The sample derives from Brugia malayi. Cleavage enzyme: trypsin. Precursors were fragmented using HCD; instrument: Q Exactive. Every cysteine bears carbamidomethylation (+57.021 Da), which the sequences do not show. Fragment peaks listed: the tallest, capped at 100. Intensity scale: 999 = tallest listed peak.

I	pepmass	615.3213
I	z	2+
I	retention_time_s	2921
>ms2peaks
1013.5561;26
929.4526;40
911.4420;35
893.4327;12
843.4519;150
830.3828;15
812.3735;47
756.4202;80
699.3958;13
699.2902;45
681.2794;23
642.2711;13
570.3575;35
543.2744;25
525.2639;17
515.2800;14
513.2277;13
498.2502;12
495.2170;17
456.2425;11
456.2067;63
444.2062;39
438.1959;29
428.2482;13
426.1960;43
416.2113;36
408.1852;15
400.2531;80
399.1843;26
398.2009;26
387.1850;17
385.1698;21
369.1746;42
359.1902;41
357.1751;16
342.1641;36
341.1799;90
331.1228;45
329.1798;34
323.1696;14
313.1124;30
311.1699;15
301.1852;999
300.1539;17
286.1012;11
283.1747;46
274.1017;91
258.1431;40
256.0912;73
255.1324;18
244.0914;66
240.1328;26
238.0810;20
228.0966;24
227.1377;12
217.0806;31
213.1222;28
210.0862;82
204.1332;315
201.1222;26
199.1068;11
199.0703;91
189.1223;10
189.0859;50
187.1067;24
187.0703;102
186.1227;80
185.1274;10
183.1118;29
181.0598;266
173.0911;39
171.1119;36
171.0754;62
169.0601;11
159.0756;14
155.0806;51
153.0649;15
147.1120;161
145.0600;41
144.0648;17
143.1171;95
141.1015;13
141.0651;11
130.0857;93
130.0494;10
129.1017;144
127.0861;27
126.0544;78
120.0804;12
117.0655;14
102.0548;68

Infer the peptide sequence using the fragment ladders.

The neutral mass calculated from the precursor m/z 615.3213 and charge 2+ is 1228.628 Da.

From the C-terminus, the y series, with water plus one proton (19.018) as its origin:
y1 147.1120: +128.0942 = K
y2 204.1332: +57.0212 = G
y3 301.1852: +97.0520 = P
y4 400.2531: +99.0679 = V
y6 570.3575: +170.1044 = a mass that would fit A + V, or G + L/I
y7 699.3958: +129.0383 = E
y8 756.4202: +57.0244 = G
y9 843.4519: +87.0317 = S
y11 1013.5561: +170.1042 = a mass that would fit A + V, or G + L/I
The last y ion falls 216.08 short of MH+, which corresponds to a mass that would fit D + T, or E + S

The b ions, taken from the N-terminus, build up from a proton (1.007):
b2 217.0806: +216.0733 = a mass that would fit D + T, or E + S
b3 274.1017: +57.0211 = G
b4 387.1850: +113.0833 = L/I
b 830.3828: +443.1978 = a gap of unknown composition
b 929.4526: +99.0698 = V
How far from the last b ion to MH+ minus water? 282.17 = a gap of unknown composition

So far the sequence reads [216.0733 Da]GLSGE[170.1044 Da]VPGK, with masses in place of the unread parts. Read L as L or I.

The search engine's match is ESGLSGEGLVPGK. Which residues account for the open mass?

Gap 216.0733 -> ES (216.075)
Gap 170.1044 -> GL (170.106)
Calculated mass 1228.630 Da; observed 1228.628 Da.

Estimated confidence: 99%
Interpreted peaks:
y3 301.1852
y2 204.1332
y1 147.1120
y9 843.4519
y1-H2O 129.1017
int. GE 187.0703
int. GL-CO 143.1171
y1-NH3 130.0857
b3 274.1017
b2-H2O 199.0703
y2-H2O 186.1227
y4 400.2531
y8 756.4202
b3-H2O 256.0912
a1 102.0548
int. GEG 244.0914
b5-H2O 456.2067
int. PG 155.0806
a2 189.0859
b9-H2O 812.3735
y3-H2O 283.1747
b8-H2O 699.2902
int. SGEG 331.1228
b4-H2O 369.1746
int. SG 145.0600
a4 359.1902
int. SGL 258.1431
b10 929.4526
int. GL 171.1119
b10-H2O 911.4420
y6 570.3575
b2 217.0806
int. LS-H2O 183.1118
int. PG-CO 127.0861
y11 1013.5561
int. SGL-H2O 240.1328
int. LS 201.1222
y2-NH3 187.1067
int. EGL 300.1539
b4 387.1850
int. GEGL 357.1751
b9 830.3828
int. SG-CO 117.0655
int. GE-CO 159.0756
y7 699.3958
b7-H2O 642.2711
b6-H2O 513.2277
int. GE-H2O 169.0601